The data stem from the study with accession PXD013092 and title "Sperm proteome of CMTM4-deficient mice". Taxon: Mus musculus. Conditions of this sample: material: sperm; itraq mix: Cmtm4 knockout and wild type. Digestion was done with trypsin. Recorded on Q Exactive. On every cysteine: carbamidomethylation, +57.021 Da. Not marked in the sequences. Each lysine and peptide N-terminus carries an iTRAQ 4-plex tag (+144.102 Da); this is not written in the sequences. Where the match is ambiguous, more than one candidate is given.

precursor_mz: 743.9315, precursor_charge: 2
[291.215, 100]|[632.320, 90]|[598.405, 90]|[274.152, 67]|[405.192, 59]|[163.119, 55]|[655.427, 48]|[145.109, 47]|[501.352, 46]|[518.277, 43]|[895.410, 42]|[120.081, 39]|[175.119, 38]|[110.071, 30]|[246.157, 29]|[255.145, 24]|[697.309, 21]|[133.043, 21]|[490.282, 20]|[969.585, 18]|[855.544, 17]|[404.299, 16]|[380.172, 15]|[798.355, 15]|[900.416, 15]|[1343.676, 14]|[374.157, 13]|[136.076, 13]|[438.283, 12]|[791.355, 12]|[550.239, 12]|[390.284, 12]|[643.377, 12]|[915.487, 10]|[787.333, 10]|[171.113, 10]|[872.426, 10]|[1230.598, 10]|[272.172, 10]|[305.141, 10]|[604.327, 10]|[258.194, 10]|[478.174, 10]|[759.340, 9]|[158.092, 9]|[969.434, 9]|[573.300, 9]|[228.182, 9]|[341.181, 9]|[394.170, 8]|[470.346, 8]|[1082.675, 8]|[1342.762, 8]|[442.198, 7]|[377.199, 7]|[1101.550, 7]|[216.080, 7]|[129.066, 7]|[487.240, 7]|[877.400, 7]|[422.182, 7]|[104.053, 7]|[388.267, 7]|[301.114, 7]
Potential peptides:
- EMLNISGPPLK (almost certain)
PTMs: only the fixed ones
Elemental formula: C61[13C]6H115N15[15N]2O18S
Calculated monoisotopic mass: 1485.8469 Da
Error: +1.1 ppm
Share of listed intensity explained: 53%
Protein: Cytosol aminopeptidase (Lap3, Q9CPY7)
Position in protein: 69-79
Species: Mus musculus
Annotated peaks:
[291.215, 100] (y1)|[632.320, 90] (b4)|[598.405, 90] (y4)|[274.152, 67] (b1)|[405.192, 59] (b2)|[163.119, 55] (none)|[655.427, 48] (y5)|[145.109, 47] (intact tag)|[501.352, 46] (y3)|[518.277, 43] (b3)|[895.410, 42] (none)|[120.081, 39] (none)|[175.119, 38] (none)|[110.071, 30] (none)|[246.157, 29] (a1)|[255.145, 24] (none)|[697.309, 21] (none)|[133.043, 21] (none)|[490.282, 20] (a3)|[969.585, 18] (y8)|[855.544, 17] (y7)|[404.299, 16] (y2)|[380.172, 15] (none)|[798.355, 15] (none)|[900.416, 15] (none)|[1343.676, 14] (none)|[374.157, 13] (none)|[136.076, 13] (none)|[438.283, 12] (none)|[791.355, 12] (none)|[550.239, 12] (none)|[390.284, 12] (none)|[643.377, 12] (none)|[915.487, 10] (none)|[787.333, 10] (none)|[171.113, 10] (none)|[872.426, 10] (b7-NH3)|[1230.598, 10] (none)|[272.172, 10] (none)|[305.141, 10] (none)|[604.327, 10] (a4)|[258.194, 10] (none)|[478.174, 10] (none)|[759.340, 9] (none)|[158.092, 9] (none)|[969.434, 9] (none)|[573.300, 9] (none)|[228.182, 9] (none)|[341.181, 9] (none)|[394.170, 8] (none)|[470.346, 8] (none)|[1082.675, 8] (y9)|[1342.762, 8] (none)|[442.198, 7] (none)|[377.199, 7] (a2)|[1101.550, 7] (none)|[216.080, 7] (none)|[129.066, 7] (none)|[487.240, 7] (none)|[877.400, 7] (none)|[422.182, 7] (none)|[104.053, 7] (M immonium)|[388.267, 7] (none)|[301.114, 7] (none)